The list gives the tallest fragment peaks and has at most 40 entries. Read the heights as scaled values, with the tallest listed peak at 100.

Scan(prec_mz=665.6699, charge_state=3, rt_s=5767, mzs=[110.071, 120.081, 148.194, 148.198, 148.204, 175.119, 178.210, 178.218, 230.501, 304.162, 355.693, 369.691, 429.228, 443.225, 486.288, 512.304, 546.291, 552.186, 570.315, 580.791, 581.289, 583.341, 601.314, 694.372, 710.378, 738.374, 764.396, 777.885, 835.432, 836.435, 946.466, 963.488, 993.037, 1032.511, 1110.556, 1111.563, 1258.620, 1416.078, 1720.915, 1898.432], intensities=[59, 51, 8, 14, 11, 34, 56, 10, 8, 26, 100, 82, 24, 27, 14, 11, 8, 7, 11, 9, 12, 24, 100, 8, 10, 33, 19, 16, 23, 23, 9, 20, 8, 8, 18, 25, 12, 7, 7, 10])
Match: (tmt)-QQDHFFQAAFLEER (prob. 99%)
Mods: a TMT 6/10/11-plex tag on the N-terminus
Precursor error: +1.5 ppm
Matched intensity: 64%
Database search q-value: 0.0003
Measured neutral mass: 1993.988 Da
Peak labels:
  110.071 immonium H
  120.081 immonium F
  175.119 y1
  304.162 y2
  369.691 b4++
  443.225 b5++
  486.288 b2
  546.291 y4
  580.791 b7++
  581.289 b7++ M+1
  601.314 b3
  710.378 a4
  738.374 b4
  764.396 y6
  835.432 y7
  836.435 y7 M+1
  946.466 y8-NH3
  963.488 y8
  1032.511 b6
  1110.556 y9
  1111.563 y9 M+1

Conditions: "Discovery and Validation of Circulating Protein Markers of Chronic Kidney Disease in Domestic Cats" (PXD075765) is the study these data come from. Source species: Felis catus. The study sought serum protein biomarkers for early detection of chronic kidney disease in domestic cats. Serum from cats with chronic kidney disease and healthy control cats was profiled by shotgun proteomics in two independent cohorts. The enzyme used for digestion was trypsin. Instrument of acquisition: Orbitrap Fusion Lumos.